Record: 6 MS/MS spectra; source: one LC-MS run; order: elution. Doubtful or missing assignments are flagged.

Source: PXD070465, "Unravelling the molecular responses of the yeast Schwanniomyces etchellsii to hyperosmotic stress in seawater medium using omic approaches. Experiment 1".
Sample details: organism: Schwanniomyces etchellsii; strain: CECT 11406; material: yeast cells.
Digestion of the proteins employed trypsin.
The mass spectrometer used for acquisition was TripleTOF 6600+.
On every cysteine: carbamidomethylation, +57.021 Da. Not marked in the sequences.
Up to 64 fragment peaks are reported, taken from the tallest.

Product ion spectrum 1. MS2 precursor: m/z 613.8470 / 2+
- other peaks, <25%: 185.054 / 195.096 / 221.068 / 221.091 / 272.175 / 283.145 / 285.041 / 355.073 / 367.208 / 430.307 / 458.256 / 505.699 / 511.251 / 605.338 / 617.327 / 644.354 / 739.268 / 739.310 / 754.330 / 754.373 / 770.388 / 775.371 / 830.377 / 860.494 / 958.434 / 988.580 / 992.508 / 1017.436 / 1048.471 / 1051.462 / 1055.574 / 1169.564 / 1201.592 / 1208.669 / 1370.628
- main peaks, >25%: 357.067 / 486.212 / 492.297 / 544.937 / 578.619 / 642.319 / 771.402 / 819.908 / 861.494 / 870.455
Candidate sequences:
* THKDAATITLR - outside chance
Assigned peaks: y8 = 860.494, y9 = 988.580, b3 = 367.208, prec-NH3++ = 605.338

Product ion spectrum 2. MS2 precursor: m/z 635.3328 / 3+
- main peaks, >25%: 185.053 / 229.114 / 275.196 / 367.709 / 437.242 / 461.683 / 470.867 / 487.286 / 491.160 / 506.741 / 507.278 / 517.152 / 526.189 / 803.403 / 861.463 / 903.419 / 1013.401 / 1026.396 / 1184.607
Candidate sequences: none found

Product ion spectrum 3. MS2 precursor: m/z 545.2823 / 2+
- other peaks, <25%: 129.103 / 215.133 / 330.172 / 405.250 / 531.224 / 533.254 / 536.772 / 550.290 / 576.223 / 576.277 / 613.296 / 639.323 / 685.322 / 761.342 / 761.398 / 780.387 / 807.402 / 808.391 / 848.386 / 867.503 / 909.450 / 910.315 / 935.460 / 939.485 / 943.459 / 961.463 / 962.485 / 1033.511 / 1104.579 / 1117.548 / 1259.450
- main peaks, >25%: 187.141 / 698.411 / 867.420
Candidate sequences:
* KLYPDYYK - probable
Assigned peaks: y5 = 685.322, y6 = 848.386, y7 = 961.463, b3 = 405.250, b6 = 780.387, b7 = 943.459, y1-H2O = 129.103, prec-NH3++ = 536.772

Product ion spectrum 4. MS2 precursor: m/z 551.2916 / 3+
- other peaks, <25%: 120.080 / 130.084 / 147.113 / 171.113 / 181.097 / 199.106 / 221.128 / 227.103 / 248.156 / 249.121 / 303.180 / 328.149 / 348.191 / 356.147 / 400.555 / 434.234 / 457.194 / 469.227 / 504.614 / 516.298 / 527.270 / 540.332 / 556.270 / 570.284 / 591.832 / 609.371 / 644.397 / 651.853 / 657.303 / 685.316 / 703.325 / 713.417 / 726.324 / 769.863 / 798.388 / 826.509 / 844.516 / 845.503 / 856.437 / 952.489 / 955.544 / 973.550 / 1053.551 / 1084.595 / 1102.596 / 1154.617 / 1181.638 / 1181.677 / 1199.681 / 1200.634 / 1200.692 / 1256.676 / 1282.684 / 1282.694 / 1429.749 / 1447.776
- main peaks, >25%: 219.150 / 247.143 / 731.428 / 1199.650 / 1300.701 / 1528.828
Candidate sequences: unidentified

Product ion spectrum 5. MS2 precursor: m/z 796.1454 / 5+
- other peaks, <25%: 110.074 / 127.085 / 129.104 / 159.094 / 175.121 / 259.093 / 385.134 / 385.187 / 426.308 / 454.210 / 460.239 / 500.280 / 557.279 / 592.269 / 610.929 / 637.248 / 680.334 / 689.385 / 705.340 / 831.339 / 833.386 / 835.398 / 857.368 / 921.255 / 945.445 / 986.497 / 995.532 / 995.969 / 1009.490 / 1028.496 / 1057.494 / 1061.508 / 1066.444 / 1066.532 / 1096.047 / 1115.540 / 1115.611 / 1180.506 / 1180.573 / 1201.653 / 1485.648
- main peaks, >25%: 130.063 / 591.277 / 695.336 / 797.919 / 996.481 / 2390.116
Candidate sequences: unassigned

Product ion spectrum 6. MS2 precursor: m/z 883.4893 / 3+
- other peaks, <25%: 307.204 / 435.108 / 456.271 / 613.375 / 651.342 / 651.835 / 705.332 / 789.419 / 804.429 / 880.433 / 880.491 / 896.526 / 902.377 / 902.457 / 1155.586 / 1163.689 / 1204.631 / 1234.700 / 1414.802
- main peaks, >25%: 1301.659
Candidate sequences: no peptide assigned